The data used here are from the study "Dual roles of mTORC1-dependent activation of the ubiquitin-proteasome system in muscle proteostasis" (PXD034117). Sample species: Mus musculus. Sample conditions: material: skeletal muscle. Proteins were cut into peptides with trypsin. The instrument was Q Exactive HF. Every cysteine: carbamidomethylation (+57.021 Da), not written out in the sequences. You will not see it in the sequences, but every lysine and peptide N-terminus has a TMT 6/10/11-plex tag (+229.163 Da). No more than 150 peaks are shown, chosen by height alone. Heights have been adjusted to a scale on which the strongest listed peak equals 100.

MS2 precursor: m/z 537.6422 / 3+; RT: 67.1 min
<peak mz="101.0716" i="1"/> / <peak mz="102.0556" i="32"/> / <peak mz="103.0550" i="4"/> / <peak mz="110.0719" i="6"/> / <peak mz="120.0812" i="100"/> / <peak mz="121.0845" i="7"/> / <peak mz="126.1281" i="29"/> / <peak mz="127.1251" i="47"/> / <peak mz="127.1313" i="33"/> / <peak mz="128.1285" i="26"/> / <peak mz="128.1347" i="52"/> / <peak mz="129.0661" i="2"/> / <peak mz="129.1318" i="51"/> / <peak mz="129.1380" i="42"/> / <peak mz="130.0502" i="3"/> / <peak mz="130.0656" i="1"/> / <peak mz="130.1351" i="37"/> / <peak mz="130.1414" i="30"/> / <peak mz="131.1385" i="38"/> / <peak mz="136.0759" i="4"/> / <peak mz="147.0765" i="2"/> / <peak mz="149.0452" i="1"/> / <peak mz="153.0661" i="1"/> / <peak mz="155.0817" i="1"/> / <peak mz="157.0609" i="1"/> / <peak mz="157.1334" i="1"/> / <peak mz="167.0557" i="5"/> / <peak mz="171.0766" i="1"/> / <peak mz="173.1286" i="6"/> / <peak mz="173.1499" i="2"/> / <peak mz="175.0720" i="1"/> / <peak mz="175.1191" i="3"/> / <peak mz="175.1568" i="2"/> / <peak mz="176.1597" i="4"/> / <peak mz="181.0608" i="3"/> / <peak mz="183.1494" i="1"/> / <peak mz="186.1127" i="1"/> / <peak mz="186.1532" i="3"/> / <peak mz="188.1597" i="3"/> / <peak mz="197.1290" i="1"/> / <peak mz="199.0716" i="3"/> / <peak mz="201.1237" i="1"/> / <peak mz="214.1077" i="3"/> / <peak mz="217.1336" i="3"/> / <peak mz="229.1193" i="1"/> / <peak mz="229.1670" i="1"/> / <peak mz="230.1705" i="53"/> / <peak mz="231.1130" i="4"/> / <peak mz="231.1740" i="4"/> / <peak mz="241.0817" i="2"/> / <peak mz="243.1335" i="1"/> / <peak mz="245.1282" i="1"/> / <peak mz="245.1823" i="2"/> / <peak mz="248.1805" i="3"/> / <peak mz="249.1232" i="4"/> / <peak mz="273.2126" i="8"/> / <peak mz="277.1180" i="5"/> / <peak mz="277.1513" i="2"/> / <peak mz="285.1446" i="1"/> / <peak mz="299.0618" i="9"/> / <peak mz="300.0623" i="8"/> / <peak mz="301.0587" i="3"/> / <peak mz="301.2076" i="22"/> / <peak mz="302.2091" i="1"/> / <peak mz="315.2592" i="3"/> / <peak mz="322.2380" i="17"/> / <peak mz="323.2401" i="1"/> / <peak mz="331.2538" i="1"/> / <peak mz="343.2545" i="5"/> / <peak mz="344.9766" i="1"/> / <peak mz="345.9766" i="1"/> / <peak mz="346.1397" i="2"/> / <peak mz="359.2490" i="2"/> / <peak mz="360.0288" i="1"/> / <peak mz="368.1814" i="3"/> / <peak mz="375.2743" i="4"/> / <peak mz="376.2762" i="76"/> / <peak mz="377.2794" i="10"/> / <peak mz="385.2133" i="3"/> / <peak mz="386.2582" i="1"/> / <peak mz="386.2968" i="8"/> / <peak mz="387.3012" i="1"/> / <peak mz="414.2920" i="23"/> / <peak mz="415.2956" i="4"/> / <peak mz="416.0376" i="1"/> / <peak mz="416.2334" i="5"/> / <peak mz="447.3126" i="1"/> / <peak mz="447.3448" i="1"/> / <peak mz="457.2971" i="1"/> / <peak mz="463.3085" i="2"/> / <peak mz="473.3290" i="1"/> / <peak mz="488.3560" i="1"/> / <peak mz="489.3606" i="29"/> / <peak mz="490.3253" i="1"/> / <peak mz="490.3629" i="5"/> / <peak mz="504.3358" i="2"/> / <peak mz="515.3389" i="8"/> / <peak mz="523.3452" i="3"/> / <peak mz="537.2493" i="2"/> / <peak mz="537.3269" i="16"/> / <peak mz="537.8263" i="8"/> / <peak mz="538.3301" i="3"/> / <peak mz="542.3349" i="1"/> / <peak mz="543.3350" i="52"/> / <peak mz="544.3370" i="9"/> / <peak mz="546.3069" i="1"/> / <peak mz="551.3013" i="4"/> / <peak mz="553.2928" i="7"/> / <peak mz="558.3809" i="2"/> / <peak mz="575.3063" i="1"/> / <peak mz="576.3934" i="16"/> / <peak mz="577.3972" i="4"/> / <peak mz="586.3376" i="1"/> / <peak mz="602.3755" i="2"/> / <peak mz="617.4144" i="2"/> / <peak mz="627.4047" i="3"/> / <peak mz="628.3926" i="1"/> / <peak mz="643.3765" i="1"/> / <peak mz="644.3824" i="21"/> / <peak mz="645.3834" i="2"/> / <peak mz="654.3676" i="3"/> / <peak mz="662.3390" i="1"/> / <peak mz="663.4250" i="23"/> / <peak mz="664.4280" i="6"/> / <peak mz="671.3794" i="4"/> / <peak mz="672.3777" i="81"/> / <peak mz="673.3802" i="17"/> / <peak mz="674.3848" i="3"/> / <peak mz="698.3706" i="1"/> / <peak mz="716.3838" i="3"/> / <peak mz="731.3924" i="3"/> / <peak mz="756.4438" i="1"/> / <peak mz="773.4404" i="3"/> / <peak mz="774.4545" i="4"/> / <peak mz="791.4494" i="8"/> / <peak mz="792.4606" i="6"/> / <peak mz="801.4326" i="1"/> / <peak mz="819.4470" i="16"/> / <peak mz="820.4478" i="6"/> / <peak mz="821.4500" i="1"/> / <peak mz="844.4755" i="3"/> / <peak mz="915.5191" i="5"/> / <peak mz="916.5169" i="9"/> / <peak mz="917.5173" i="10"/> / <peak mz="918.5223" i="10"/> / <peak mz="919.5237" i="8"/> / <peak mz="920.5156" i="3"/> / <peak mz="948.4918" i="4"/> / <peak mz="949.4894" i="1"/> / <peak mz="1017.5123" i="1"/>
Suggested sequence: AIEEFESSLK, confident
PTMs: only the fixed ones
Monoisotopic mass: 1609.8969 Da
Precursor error: +4.9 ppm
Matched intensity: 79%
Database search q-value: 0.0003
From protein: Dystonin (Dst, Q91ZU6)
Position in protein: 647-656
Neutral mass: 1609.905 Da
Order not fixed by the main ion series: none
Peaks accounted for: 376.2762 (y1 +K), 489.3606 (y2 +L), 245.1823 (y2²⁺), 576.3934 (y3 +S), 663.4250 (y4 +S), 301.2076 (b1 +A), 414.2920 (b2 +I), 543.3350 (b3 +E), 672.3777 (b4 +E), 819.4470 (b5 +F), 948.4918 (b6 +E), 359.2490 (y1-NH3), 558.3809 (y3-H2O), 774.4545 (y5-H2O), 654.3676 (b4-H2O), 801.4326 (b5-H2O), 1017.5123 (b7-H2O), 273.2126 (a1), 386.2968 (a2), 515.3389 (a3), 644.3824 (a4), 791.4494 (a5), 147.0765 (int SS-CO), 157.0609 (int SS-H2O), 173.1286 (int SL-CO), 175.0720 (int SS), 201.1237 (int SL), 243.1335 (int IE), 249.1232 (int EF-CO), 277.1180 (int EF), 102.0556 (E immonium), 120.0812 (F immonium), 230.1705 (intact tag), 126.1281 (reporter), 127.1251 (reporter), 127.1313 (reporter), 128.1285 (reporter), 128.1347 (reporter), 129.1318 (reporter), 129.1380 (reporter), 130.1351 (reporter), 130.1414 (reporter), 131.1385 (reporter), 121.0845 (F immonium iso1), 231.1740 (intact tag iso1), 302.2091 (b1 iso1), 377.2794 (y1 iso1), 387.3012 (a2 iso1), 415.2956 (b2 iso1), 490.3629 (y2 iso1), 544.3370 (b3 iso1), 577.3972 (y3 iso1), 645.3834 (a4 iso1), 664.4280 (y4 iso1), 673.3802 (b4 iso1), 674.3848 (b4 iso2), 820.4478 (b5 iso1), 821.4500 (b5 iso2), 949.4894 (b6 iso1)